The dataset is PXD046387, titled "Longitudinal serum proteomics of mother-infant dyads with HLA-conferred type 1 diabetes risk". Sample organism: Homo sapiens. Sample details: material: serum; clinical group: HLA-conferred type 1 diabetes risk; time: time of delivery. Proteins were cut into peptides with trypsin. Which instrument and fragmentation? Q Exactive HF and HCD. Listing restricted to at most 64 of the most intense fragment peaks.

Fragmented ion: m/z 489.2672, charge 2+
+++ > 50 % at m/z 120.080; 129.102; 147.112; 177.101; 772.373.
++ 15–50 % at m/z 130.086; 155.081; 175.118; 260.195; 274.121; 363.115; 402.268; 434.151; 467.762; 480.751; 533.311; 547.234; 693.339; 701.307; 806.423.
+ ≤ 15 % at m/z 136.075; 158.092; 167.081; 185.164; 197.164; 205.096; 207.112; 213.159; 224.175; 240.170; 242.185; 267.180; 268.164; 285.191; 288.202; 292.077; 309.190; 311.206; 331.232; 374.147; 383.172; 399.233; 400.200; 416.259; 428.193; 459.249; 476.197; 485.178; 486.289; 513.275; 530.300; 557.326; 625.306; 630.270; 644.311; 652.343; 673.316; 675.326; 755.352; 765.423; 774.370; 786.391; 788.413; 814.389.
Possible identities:
1. (carb)-KLC(cam)MAALK, probable, 90%
Monoisotopic mass: 976.5198 Da | Intensity explained: 47% | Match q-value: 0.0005
Identified fragments: 129.102 -> y1-H2O, 147.112 -> y1, 130.086 -> y1-NH3, 480.751 -> p-NH3++, 806.423 -> y7, 693.339 -> y6, 533.311 -> y5, 701.307 -> b6-NH3, 260.195 -> y2, 434.151 -> int C(cam)MAA, 274.121 -> int MAA, 363.115 -> int C(cam)MA, 402.268 -> y4, 630.270 -> b5-NH3, 331.232 -> y3, 285.191 -> b2, 428.193 -> b3-NH3, 242.185 -> y2-H2O, 268.164 -> b2-NH3, 476.197 -> int LC(cam)MA, 814.389 -> b7-NH3, 267.180 -> b2-H2O